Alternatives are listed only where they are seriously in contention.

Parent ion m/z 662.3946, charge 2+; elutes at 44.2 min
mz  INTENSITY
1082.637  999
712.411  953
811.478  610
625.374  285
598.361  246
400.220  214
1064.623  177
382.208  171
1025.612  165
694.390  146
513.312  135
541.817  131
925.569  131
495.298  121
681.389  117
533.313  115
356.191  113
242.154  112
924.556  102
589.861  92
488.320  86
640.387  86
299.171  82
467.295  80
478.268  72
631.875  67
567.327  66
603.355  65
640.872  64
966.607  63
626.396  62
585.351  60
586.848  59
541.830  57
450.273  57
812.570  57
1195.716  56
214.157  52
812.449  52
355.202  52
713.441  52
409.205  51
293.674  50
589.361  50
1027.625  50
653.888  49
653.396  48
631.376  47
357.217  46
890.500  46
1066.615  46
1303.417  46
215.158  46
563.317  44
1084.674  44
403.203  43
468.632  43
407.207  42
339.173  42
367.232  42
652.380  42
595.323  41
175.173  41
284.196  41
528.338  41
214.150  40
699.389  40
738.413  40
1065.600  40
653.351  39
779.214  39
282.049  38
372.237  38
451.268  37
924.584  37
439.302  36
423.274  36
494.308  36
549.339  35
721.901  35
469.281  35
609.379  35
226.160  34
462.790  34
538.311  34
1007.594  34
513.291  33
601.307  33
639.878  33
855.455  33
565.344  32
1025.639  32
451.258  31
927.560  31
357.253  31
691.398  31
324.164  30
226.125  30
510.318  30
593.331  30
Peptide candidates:
  (cam)-ALGTLVSHVTLR 80%
  another sequence or form 20%
Ion assignments: {"y(4)": 488.320, "y(5)": 625.374, "y(6)": 712.411, "y(7)": 811.478, "y(8)": 924.556, "y(8)++": 462.790, "y(9)": 1025.612, "y(10)": 1082.637, "y(10)++": 541.817, "y(11)": 1195.716, "y(11)++": 598.361, "b(2)": 242.154, "b(3)": 299.171, "b(4)": 400.220, "b(5)": 513.312, "y(6)-H2O": 694.390, "y(9)-H2O": 1007.594, "y(10)-H2O": 1064.623, "y(10)-NH3": 1065.600, "y(10)-NH3++": 533.313, "y(11)-H2O++": 589.361, "b(4)-H2O": 382.208, "b(5)-H2O": 495.298, "b(7)-H2O": 681.389, "a(2)": 214.157, "prec-H2O++": 653.396, "prec-NH3++": 653.888, "internal VSH": 324.164, "internal HVTL": 451.268}

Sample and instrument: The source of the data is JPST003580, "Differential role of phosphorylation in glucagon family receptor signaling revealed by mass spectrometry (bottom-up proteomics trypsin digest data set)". Taxon: Homo sapiens. Recorded for this sample: strain: FreeStyle 293-F; material: cells; treatment: vehicle (DMSO); time: 10 min. The peptides come from proteins digested with trypsin.